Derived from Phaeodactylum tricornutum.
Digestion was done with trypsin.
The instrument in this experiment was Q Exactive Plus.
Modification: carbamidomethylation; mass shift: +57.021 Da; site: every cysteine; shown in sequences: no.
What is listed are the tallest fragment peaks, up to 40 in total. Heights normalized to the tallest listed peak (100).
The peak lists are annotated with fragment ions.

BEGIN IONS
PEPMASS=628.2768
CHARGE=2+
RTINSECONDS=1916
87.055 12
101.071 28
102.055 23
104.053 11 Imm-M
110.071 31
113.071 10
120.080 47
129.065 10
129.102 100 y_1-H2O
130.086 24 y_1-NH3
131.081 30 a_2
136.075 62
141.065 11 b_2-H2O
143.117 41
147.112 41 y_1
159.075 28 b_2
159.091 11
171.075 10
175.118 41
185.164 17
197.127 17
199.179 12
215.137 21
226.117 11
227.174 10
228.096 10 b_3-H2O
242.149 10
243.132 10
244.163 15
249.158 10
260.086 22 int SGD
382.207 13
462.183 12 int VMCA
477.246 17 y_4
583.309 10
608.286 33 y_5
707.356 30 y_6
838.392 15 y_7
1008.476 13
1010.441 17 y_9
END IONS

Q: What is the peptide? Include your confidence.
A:
1. ASSGDMVMCAVK [confident, 99%]

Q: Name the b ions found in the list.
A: b2.

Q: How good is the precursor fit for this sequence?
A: Error in ppm: -1.3 (calculated m/z 628.2776).

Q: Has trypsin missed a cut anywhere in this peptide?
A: None were missed.